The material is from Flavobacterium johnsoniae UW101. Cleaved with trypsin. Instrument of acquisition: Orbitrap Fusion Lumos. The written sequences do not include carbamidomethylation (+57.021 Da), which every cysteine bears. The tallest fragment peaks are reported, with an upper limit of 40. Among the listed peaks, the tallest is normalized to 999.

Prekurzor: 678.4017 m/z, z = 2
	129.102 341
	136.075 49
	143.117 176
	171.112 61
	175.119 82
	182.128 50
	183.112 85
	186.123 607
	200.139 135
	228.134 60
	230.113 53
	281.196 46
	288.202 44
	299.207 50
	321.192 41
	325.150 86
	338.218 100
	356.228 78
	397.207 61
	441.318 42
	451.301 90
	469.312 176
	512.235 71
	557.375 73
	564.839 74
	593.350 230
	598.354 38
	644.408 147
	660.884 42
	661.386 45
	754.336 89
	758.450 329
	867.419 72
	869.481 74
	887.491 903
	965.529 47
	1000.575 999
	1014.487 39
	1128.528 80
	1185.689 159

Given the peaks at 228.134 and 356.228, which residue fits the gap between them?
Delta = 128.094; match: lysine (K) (residue mass 128.095).

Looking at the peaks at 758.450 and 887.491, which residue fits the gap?
That is a gap of 129.041, so it matches glutamate (E) (residue mass 129.043).

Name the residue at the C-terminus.
Residue: arginine (R).

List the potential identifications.
* GIGKIENSGLVLR | 99%

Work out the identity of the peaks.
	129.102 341 [unassigned]
	136.075 49 [unassigned]
	143.117 176 [a2+]
	171.112 61 [b2+]
	175.119 82 [y1+]
	182.128 50 [unassigned]
	183.112 85 [unassigned]
	186.123 607 [internal GK]
	200.139 135 [a3+]
	228.134 60 [b3+]
	230.113 53 [unassigned]
	281.196 46 [unassigned]
	288.202 44 [y2+]
	299.207 50 [internal IGK]
	321.192 41 [unassigned]
	325.150 86 [unassigned]
	338.218 100 [b4-H2O+]
	356.228 78 [b4+]
	397.207 61 [unassigned]
	441.318 42 [a5+]
	451.301 90 [b5-H2O+]
	469.312 176 [b5+]
	512.235 71 [unassigned]
	557.375 73 [y5+]
	564.839 74 [y10++]
	593.350 230 [y11++]
	598.354 38 [b6+]
	644.408 147 [y6+]
	660.884 42 [unassigned]
	661.386 45 [unassigned]
	754.336 89 [unassigned]
	758.450 329 [y7+]
	867.419 72 [unassigned]
	869.481 74 [y8-H2O+]
	887.491 903 [y8+]
	965.529 47 [unassigned]
	1000.575 999 [y9+]
	1014.487 39 [unassigned]
	1128.528 80 [unassigned]
	1185.689 159 [y11+]

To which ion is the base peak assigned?
Assignment for m/z 1000.575: y9+, i.e. the last 9 residues (IENSGLVLR), charge 1+.

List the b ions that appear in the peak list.
b2, b3, b4, b5 and b6.

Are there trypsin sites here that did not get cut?
1 missed, following K4.